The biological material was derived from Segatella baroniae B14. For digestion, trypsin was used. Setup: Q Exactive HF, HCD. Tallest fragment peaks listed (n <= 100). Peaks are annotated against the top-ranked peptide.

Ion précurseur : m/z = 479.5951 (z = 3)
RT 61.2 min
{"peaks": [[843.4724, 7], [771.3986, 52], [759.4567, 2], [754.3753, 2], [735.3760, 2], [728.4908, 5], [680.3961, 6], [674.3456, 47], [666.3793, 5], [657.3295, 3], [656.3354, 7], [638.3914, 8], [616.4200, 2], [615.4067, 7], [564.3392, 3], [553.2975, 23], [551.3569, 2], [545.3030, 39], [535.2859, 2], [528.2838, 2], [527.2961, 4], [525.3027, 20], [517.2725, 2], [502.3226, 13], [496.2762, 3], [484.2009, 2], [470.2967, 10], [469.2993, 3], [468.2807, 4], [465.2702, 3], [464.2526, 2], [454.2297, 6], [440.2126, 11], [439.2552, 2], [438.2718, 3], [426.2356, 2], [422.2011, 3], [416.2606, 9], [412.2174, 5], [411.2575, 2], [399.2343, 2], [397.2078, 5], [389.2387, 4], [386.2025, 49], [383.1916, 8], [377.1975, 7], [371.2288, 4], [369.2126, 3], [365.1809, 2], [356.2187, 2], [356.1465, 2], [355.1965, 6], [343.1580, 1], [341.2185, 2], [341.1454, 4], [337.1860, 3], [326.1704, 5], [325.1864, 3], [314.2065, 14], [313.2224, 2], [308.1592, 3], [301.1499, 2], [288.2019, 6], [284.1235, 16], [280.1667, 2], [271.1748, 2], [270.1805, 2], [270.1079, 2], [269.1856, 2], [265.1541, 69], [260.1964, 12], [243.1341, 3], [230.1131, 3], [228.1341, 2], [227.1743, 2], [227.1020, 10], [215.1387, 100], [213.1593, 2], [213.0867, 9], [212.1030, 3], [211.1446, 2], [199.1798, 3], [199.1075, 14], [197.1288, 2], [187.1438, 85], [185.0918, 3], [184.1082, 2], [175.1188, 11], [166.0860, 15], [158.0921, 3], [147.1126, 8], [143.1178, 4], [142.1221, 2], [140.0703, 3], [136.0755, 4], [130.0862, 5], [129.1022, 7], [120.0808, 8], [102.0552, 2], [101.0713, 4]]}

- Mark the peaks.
  101.0713 [Imm-Q], 102.0552 [Imm-E], 158.0921 [y_1-NH3], 175.1188 [y_1], 211.1446 [b_2], 228.1341 [int(AVG)], 270.1805 [int(VGI)], 271.1748 [y_2-NH3], 284.1235 [int(PDA)], 288.2019 [y_2], 308.1592 [b_3-H2O], 326.1704 [b_3], 341.2185 [int(AVGI)], 343.1580 [int(DAVG)], 356.1465 [int(PEE)], 369.2126 [a_4], 377.1975 [y_6-H2O^2], 383.1916 [int(PDAV)], 386.2025 [y_6^2], 397.2078 [b_4], 399.2343 [y_3-NH3], 416.2606 [y_3], 440.2126 [int(PDAVG)], 468.2807 [a_5], 484.2009 [int(PEEQ)], 496.2762 [b_5], 525.3027 [a_6], 527.2961 [y_4-H2O], 535.2859 [b_6-H2O], 545.3030 [y_4], 553.2975 [b_6], 656.3354 [y_5-H2O], 666.3793 [b_7], 674.3456 [y_5], 754.3753 [y_6-NH3], 771.3986 [y_6]

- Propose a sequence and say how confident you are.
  {"LPDAVGIPEEQLR": 0.99}
Probably co-isolated: QTLIIEIK, charge 2, m/z 479.30; its peaks: 147.1126 [y_1], 230.1131 [b_2], 260.1964 [y_2], 389.2387 [y_3], 502.3226 [y_4], 615.4067 [y_5], 728.4908 [y_6]